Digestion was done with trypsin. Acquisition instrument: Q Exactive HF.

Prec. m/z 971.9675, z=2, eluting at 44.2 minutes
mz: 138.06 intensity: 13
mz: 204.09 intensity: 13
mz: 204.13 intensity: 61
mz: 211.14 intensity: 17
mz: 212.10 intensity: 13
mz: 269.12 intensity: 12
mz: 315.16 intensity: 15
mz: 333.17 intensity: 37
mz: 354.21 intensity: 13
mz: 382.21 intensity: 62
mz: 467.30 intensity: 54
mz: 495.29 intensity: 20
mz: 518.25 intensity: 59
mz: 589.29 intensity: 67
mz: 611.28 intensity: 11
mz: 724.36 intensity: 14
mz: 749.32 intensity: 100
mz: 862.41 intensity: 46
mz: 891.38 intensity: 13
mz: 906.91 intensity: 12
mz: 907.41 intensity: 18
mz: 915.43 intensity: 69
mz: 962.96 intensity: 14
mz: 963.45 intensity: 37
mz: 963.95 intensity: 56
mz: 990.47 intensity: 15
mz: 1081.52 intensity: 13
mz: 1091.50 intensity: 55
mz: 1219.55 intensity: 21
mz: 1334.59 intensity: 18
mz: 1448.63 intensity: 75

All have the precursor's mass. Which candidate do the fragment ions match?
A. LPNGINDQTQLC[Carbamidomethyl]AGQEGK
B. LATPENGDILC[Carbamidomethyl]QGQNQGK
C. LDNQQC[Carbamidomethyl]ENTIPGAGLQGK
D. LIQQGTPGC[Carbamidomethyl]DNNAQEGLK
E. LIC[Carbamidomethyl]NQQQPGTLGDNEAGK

It is A, LPNGINDQTQLC[Carbamidomethyl]AGQEGK.

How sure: 0.99
Matched peaks:
* 204.13 = y2
* 211.14 = b2
* 212.10 = int. PN
* 269.12 = int. PNG
* 315.16 = y3-H2O
* 333.17 = y3
* 354.21 = a4
* 382.21 = b4
* 467.30 = a5
* 495.29 = b5
* 518.25 = y5
* 589.29 = y6
* 611.28 = int. PNGIND
* 724.36 = b7
* 749.32 = y7
* 862.41 = y8
* 906.91 = y17-NH3^2
* 907.41 = y17-NH3^2 iso1
* 915.43 = y17^2
* 962.96 = precursor-H2O^2
* 963.45 = precursor-NH3^2
* 963.95 = precursor-NH3^2 iso1
* 990.47 = y9
* 1081.52 = b10
* 1091.50 = y10
* 1219.55 = y11
* 1334.59 = y12
* 1448.63 = y13